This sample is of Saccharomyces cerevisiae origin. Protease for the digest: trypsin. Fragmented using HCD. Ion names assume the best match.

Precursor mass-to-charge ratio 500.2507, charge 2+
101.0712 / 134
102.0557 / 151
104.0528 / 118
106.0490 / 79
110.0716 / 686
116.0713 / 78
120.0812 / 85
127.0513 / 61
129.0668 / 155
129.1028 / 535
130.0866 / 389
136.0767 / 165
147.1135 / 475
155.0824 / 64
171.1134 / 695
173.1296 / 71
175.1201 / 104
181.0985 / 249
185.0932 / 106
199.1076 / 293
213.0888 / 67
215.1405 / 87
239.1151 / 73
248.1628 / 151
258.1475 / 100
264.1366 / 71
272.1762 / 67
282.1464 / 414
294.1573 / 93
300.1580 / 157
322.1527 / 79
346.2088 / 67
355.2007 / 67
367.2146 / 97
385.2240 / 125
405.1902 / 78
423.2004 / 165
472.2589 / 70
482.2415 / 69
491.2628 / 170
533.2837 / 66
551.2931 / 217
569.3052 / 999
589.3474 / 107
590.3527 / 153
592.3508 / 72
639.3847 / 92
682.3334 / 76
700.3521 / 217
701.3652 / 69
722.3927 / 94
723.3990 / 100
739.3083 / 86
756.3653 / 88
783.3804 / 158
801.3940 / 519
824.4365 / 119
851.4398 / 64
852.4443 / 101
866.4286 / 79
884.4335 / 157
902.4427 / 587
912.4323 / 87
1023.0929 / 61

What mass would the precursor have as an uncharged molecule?
A neutral mass of 998.487 Da follows from (m/z − 1.00728) × 2.

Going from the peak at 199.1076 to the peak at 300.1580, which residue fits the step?
The gap amounts to 101.0504; the matching residue is threonine (T) at residue mass 101.0477.

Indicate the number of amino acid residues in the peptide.
9 residues long.

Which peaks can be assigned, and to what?
147.1135 -> y(1) +K; 248.1628 -> y(2) +T; 385.2240 -> y(3) +H; 472.2589 -> y(4) +S; 569.3052 -> y(5) +P; 700.3521 -> y(6) +M; 801.3940 -> y(7) +T; 902.4427 -> y(8) +T; 199.1076 -> b(2) +PT; 300.1580 -> b(3) +T; 129.1028 -> y(1)-H2O; 130.0866 -> y(1)-NH3; 367.2146 -> y(3)-H2O; 551.2931 -> y(5)-H2O; 682.3334 -> y(6)-H2O; 783.3804 -> y(7)-H2O; 884.4335 -> y(8)-H2O; 181.0985 -> b(2)-H2O; 282.1464 -> b(3)-H2O; 171.1134 -> a(2); 185.0932 -> PS internal; 239.1151 -> HT internal; 322.1527 -> PSH internal; 423.2004 -> PSHT internal; 104.0528 -> imm(M); 110.0716 -> imm(H)

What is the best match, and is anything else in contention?
PTTMPSHTK (very strong, 99%)